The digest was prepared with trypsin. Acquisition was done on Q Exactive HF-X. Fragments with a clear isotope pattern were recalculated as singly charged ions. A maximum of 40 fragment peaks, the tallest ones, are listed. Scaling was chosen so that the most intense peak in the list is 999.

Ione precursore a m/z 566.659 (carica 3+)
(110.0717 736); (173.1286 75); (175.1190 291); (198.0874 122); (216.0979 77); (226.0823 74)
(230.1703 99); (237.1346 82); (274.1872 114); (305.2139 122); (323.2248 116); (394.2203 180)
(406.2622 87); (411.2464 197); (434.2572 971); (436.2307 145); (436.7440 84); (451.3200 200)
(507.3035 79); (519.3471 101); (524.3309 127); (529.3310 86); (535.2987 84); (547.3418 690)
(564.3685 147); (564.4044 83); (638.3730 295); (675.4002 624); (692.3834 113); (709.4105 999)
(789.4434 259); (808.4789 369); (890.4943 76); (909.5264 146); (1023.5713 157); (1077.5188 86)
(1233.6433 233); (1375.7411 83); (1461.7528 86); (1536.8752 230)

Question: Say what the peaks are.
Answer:
- 175.12: y1 +R
- 274.19: y2 +V
- 411.25: y3 +H
- 524.33: y4 +L
- 638.37: y5 +N
- 709.41: y6 +A
- 808.48: y7 +V
- 909.53: y8 +T
- 1023.57: y9 +N
- 434.26: b1 +(+304.21)-E
- 547.34: b2 +L
- 675.40: b3 +Q
- 789.44: b4 +N
- 890.49: b5 +T
- 394.22: y3-NH3
- 507.30: y4-NH3
- 692.38: y6-NH3
- 529.33: b2-H2O
- 406.26: a1
- 519.35: a2
- 198.09: internal NT-H2O
- 216.10: internal NT
- 237.13: internal HV
- 436.23: internal ANLH
- 110.07: Imm-H
- 305.21: whole tag

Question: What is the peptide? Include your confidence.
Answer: (+304.21)-ELQNTVANLHVR (almost certain)

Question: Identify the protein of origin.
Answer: Secretory carrier-associated membrane protein 2 (SCAMP2, O15127), residues 105 to 116.

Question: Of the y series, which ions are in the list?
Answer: y1, y2, y3, y4, y5, y6, y7, y8 and y9.